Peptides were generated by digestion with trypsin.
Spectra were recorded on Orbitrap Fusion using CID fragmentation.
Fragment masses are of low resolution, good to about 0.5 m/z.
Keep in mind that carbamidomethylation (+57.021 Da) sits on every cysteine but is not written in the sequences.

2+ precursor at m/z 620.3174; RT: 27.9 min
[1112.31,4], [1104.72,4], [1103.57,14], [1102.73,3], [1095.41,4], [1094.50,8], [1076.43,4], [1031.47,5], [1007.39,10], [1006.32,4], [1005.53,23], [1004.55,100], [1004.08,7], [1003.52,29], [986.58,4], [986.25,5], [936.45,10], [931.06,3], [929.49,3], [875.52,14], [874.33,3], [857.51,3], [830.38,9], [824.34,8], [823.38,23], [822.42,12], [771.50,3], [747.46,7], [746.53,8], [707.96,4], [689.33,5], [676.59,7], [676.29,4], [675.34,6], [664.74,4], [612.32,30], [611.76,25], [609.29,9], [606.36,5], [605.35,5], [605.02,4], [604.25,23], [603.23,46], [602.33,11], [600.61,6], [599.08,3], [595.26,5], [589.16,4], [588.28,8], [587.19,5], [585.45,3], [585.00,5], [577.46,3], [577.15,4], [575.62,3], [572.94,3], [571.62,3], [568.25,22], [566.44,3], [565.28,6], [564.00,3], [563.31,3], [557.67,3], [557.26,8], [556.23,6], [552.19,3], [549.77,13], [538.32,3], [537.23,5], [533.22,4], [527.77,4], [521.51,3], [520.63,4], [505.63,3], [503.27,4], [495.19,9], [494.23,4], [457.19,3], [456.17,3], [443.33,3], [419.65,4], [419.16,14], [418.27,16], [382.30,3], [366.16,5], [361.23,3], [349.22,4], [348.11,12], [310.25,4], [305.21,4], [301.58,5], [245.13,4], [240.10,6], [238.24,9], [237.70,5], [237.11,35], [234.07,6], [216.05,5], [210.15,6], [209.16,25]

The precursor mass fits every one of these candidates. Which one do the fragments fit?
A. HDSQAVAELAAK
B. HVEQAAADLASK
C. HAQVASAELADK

B, namely HVEQAAADLASK. Matching b and y ions: 6 for A, 18 for B and 5 for C.

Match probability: 0.99
Assigned peaks: 237.11 (b2), 1003.52 (y10), 209.16 (a2), 418.27 (y4), 348.11 (b3-H2O), 822.42 (b8), 746.53 (y8), 565.28 (b5), 234.07 (y2), 675.34 (y7), 537.23 (a5), 366.16 (b3), 689.33 (b7-H2O), 533.22 (y5), 494.23 (b4), 305.21 (y3), 566.44 (b5 isotope)